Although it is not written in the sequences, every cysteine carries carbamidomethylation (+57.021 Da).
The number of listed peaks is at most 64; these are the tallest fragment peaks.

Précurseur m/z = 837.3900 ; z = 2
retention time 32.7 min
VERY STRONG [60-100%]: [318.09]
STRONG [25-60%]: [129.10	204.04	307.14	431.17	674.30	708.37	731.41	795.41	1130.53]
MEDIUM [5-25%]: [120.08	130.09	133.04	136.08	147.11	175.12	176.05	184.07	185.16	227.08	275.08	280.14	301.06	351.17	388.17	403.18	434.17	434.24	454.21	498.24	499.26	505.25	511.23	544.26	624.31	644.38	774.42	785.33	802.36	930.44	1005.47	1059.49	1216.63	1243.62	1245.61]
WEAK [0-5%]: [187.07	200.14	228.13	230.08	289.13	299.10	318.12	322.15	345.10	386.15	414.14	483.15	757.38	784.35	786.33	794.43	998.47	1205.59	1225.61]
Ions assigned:
mz,ion
318.09,b2
431.17,b3
204.04,b1
307.14,y2
1130.53,y9
674.30,y5
129.10,y1-H2O
511.23,y4
133.04,imm. C(cam)
1243.62,y10
301.06,b2-NH3
176.05,a1
120.08,imm. F
930.44,y7
403.18,a3
147.11,y1
136.08,imm. Y
130.09,y1-NH3
785.33,y6-NH3
1059.49,y8
544.26,b4
802.36,y6
454.21,y3
1225.61,y10-H2O
289.13,y2-H2O
200.14,internal NL-CO
414.14,b3-NH3
228.13,internal NL
Ranked matches:
1. [Carbamyl]-CNLLAEKQYGFCK (99%)
Elemental formula: C72H112N20O22S2
Calculated monoisotopic mass: 1672.7701 Da
Precursor mass error: -2.8 ppm
Explained intensity: 61%
Protein match: Alpha-2-HS-glycoprotein (AHSG, P02765)
Location: 219-231
Protein's organism: Homo sapiens
Neutral mass: 1672.765 Da

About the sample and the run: The origin of the sample is Homo sapiens. Recorded for this sample: material: lung tissue; clinical group: lung squamous cell carcinoma tumor; method: label-free LC-MS/MS, Q Exactive, basic reversed-phase fractionation; fraction: bRPLC fraction 07. Digestion of the proteins employed trypsin. Fragmentation type: HCD.